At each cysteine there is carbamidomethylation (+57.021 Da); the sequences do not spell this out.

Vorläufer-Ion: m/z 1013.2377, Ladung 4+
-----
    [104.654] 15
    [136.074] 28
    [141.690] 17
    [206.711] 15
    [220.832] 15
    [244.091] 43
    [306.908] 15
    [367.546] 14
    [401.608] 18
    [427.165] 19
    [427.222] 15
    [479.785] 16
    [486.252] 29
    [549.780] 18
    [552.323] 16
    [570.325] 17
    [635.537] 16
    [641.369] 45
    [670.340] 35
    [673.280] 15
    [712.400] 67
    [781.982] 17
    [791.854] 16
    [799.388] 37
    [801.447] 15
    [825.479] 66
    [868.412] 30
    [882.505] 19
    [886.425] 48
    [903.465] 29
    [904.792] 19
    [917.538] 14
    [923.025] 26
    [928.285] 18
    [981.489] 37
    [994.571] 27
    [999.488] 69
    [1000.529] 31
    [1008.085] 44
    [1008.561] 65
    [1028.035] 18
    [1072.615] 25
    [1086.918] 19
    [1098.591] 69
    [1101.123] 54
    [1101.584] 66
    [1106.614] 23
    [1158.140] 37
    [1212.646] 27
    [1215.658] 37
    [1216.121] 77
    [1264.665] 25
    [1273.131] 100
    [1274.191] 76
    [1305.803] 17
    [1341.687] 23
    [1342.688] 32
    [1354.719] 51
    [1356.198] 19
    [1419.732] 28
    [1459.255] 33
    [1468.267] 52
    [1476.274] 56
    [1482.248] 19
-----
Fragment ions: 1008.561: y17 2+, 1101.584: y19 2+ +GE, 1216.121: y21 2+ +DN, 670.340: b6, 799.388: b7 +E, 999.488: b9 +SL, 549.780: b10 2+ +V, 868.412: b8-H2O, 981.489: b9-H2O, 136.074: immonium Y
Potential peptides:
#1 FAHTNVESLVNEYDDNGEGIILFRPSHLTN[+0.9840]KFEDK (uncertain)
#2 FAHTNVESLVNEYDDN[+0.9840]GEGIILFRPSHLTNKFEDK (outside chance)

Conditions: The sample was taken from Homo sapiens. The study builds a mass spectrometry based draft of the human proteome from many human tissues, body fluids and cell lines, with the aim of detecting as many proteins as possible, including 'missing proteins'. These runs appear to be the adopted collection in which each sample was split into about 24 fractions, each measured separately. Digest: trypsin. Fragmentation | HCD.